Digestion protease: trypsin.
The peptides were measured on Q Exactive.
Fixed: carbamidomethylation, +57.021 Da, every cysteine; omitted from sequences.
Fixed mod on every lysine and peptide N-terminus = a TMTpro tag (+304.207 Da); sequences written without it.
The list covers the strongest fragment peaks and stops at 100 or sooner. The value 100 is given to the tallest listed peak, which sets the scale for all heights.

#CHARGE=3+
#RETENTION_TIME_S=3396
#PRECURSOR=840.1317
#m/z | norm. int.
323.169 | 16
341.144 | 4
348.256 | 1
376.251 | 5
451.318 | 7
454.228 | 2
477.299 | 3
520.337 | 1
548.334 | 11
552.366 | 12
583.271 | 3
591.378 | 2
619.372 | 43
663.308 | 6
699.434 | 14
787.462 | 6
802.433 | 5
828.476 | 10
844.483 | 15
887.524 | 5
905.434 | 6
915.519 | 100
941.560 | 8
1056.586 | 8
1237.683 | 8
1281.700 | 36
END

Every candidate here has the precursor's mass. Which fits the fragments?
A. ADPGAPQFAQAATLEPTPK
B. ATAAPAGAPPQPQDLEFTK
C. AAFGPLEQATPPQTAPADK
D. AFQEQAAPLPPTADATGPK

Answer: B (ATAAPAGAPPQPQDLEFTK).

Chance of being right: 0.99
Peak labels:
b_8: 915.52
b_4: 619.37
y_8: 1281.70
int. PPQ: 323.17
b_7: 844.48
y_3: 699.43
y_2: 552.37
b_3: 548.33
y_4: 828.48
y_6: 1056.59
y_5: 941.56
b_11: 1237.68
y_1: 451.32
b_6: 787.46
int. PPQPQD: 663.31
b_1: 376.25
a_8: 887.52
y_11 2+: 802.43
int. PQD: 341.14
b_2: 477.30
int. PQDLE: 583.27
int. PQDL: 454.23
a_4: 591.38
a_3: 520.34
a_1: 348.26